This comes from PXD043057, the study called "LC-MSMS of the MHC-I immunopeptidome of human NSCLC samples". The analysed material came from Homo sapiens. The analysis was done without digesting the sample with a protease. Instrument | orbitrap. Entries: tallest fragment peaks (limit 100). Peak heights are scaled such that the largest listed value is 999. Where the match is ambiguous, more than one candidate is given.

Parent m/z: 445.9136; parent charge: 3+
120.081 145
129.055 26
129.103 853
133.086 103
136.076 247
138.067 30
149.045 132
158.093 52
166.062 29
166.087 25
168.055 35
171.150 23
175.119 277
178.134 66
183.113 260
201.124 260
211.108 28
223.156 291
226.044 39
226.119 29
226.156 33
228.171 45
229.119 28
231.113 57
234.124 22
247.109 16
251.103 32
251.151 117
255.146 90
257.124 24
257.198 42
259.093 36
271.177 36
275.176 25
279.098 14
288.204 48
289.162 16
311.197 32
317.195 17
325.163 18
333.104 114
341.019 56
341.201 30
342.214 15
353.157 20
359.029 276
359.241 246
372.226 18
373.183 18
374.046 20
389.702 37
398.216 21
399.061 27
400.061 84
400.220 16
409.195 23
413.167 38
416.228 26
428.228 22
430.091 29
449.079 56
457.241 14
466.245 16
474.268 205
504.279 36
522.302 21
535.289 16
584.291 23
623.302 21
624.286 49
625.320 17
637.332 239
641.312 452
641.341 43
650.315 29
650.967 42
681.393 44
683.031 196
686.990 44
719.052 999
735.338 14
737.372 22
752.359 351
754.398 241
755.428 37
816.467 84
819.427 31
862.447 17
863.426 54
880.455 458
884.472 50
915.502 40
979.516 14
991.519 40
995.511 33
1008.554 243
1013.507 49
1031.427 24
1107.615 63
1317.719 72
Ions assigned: y1+ = 175.119; y2+ = 288.204; y3+ = 359.241; y4+ = 474.268; y5+ = 637.332; y6+ = 752.359; y7+ = 880.455; y8+ = 1008.554; y9+ = 1107.615; b2+ = 229.119; y1-NH3+ = 158.093; y2-NH3+ = 271.177; y3-NH3+ = 342.214; y4-NH3+ = 457.241; y6-NH3+ = 735.338; y7-H2O+ = 862.447; y7-NH3+ = 863.426; y8-NH3+ = 991.519; b2-H2O+ = 211.108; b6-H2O+ = 681.393; b6-H2O++ = 341.201; a2+ = 201.124; internal KKD = 372.226; internal KKDY = 535.289; immonium Y = 136.076
Rank 1: EVVKKDYDALR (confident)
Mods: none | Formula: C59H98N16O19 | Monoisotopic mass: 1334.7194 Da | Mass error: -0.3 ppm | Bond coverage: 9 of 10 | From protein: Disks large homolog 5 (DLG5, Q8TDM6) | Protein positions: 311-321 | Protein's organism: Homo sapiens